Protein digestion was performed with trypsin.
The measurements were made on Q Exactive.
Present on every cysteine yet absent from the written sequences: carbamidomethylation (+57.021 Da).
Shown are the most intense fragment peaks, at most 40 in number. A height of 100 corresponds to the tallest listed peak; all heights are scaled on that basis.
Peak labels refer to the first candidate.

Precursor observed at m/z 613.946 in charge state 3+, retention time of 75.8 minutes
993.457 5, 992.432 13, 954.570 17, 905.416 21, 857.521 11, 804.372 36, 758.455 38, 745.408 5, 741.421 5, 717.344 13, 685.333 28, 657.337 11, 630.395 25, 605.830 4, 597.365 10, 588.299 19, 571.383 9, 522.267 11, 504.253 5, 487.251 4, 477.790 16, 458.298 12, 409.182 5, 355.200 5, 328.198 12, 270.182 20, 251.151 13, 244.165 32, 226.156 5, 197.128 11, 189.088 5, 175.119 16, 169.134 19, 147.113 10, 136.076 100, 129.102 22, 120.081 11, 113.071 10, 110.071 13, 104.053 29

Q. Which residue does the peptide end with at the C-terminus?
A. Lysine, i.e. K.

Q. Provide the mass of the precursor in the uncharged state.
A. 1838.816 Da, i.e. (m/z − 1.00728) × 3.

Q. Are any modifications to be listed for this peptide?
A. No, nothing to report.

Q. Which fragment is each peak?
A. 147.113 y1 +K, 244.165 y2 +P, 487.251 y4 +NE, 588.299 y5 +T, 717.344 y6 +E, 804.372 y7 +S, 992.432 y9 +GM, 251.151 b2 +IH, 522.267 b5 +GVD, 685.333 b6 +Y, 905.416 b8 +YG, 129.102 y1-H2O, 226.156 y2-H2O, 355.200 y3-H2O, 504.253 b5-H2O, 657.337 a6, 409.182 int. HGVD, 104.053 imm. M, 110.071 imm. H, 136.076 imm. Y

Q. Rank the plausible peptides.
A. IHGVDYYGMSETNEPK
Match probability: 99%

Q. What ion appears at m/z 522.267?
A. Peak m/z 522.267 -> b5: the first 5 residues (IHGVD), charge 1+.

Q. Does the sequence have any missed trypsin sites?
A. Missed sites: 0.